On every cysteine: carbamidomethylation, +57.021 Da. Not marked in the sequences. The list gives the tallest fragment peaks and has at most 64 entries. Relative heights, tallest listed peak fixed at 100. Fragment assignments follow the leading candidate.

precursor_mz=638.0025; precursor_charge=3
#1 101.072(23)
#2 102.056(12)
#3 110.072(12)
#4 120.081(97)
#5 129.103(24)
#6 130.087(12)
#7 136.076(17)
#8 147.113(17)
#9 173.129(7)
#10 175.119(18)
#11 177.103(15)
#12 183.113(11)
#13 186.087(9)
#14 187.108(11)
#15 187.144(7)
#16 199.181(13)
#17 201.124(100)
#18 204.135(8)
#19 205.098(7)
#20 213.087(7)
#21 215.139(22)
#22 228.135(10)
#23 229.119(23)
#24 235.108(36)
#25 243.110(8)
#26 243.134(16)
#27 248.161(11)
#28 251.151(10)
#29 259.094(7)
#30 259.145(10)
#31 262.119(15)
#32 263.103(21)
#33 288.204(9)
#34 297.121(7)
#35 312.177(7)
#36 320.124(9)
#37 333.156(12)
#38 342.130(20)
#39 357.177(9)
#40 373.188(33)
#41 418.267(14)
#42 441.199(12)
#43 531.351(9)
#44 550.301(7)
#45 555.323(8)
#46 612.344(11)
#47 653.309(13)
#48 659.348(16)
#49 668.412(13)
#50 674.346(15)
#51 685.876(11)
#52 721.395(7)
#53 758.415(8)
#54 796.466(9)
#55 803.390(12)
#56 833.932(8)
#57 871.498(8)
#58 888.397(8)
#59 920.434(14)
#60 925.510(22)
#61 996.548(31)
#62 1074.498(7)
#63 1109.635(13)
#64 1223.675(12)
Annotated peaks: 147.113: y1 | 248.161: y2 | 418.267: y4 | 531.351: y5 | 668.412: y6 | 796.466: y7 | 925.510: y8 | 996.548: y9 | 1109.635: y10 | 555.323: y10^2 | 1223.675: y11 | 612.344: y11^2 | 685.876: y12^2 | 721.395: y13^2 | 229.119: b2 | 357.177: b3 | 129.103: y1-H2O | 130.087: y1-NH3 | 833.932: y15-NH3^2 | 201.124: a2 | 186.087: int(NA) | 187.144: int(LT-CO) | 215.139: int(LT) | 228.135: int(NL) | 243.110: int(QN) | 251.151: int(HL) | 262.119: int(FN) | 333.156: int(NAF) | 101.072: Imm-Q | 102.056: Imm-E | 110.072: Imm-H | 120.081: Imm-F
Peptide call: N(deam)LQNAFNLAEQHLGLTK
ID confidence: 80%
Other candidates: NLQ(deam)NAFNLAEQHLGLTK (10%)
Protein match: Spectrin beta chain, non-erythrocytic 1 (SPTBN1, Q01082) | Position in protein: 233-249 | Organism: Homo sapiens | Precursor neutral mass: 1910.986 Da

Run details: Sample organism: Homo sapiens. The sample: material: bladder tissue; method: LC-MS/MS, Q Exactive HF. The technique used to fragment the peptides was HCD.